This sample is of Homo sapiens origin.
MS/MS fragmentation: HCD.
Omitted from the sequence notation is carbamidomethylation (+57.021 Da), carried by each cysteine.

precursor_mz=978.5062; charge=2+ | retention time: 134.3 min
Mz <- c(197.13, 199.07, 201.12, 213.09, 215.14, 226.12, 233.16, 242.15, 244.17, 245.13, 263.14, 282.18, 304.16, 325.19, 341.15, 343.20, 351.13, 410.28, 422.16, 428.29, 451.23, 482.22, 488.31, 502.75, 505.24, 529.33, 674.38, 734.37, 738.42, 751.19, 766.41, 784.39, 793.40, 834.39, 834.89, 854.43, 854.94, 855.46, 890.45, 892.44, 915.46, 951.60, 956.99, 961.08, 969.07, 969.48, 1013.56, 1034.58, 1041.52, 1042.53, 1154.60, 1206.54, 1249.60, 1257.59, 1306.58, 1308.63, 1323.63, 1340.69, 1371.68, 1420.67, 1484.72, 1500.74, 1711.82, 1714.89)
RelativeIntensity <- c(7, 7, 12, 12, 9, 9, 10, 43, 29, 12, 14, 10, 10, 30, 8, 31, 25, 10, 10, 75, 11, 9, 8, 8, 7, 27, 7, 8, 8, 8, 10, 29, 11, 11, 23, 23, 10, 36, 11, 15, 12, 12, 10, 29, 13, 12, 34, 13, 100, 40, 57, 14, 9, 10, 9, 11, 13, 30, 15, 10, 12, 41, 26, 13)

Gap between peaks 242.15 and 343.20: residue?
Taking the difference yields 101.05, in agreement with threonine (T), residue mass 101.05.

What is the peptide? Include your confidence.
LQTLCSVLGEYYTPALK
Reliability: very strong, 99%

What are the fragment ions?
{"internal TL-H2O": 197.13, "internal TL": 215.14, "b2": 242.15, "internal PAL": 282.18, "b3-H2O": 325.19, "b3": 343.20, "y4-H2O": 410.28, "y4": 428.29, "y5": 529.33, "b7-H2O": 784.39, "y7": 855.46, "y9": 1041.52, "y10": 1154.60, "y13": 1500.74}